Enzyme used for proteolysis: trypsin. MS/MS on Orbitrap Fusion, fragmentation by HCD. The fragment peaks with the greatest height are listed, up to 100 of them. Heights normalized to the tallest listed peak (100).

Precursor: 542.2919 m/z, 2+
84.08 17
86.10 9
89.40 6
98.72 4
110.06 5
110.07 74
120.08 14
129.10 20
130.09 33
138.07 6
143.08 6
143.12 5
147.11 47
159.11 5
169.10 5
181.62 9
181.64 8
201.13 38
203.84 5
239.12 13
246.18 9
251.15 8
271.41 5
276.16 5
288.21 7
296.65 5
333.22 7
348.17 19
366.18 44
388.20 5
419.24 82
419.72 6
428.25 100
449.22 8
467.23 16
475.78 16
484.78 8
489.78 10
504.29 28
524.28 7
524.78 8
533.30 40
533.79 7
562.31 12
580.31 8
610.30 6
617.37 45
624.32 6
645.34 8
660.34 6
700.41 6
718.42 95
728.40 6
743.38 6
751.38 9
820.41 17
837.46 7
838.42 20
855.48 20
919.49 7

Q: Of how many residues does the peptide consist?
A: 10 residues in total.

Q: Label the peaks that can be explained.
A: 147.11 -> y1; 246.18 -> y2; 333.22 -> y3; 504.29 -> y5; 617.37 -> y6; 718.42 -> y7; 855.48 -> y8; 428.25 -> y8++; 484.78 -> y9++; 366.18 -> b3; 467.23 -> b4; 580.31 -> b5; 751.38 -> b7; 838.42 -> b8; 129.10 -> y1-H2O; 130.09 -> y1-NH3; 700.41 -> y7-H2O; 837.46 -> y8-H2O; 419.24 -> y8-H2O++; 475.78 -> y9-H2O++; 348.17 -> b3-H2O; 449.22 -> b4-H2O; 562.31 -> b5-H2O; 820.41 -> b8-H2O; 201.13 -> a2; 533.30 -> precursor-H2O++; 533.79 -> precursor-NH3++; 239.12 -> int. HT; 251.15 -> int. LH; 84.08 -> imm(K-NH3); 86.10 -> imm(L/I); 110.07 -> imm(H)

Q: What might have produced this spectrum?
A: DLHTIGNSVK, 99%

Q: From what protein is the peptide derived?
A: Pyruvate dehydrogenase E1 component subunit beta-2, chloroplastic (PDH-E1 BETA, Q9C6Z3), residues 324 to 333 (shared; other genes: 1).

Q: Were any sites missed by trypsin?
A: No missed sites.

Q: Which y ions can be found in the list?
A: y1, y2, y3, y5, y6, y7, y8 and y9.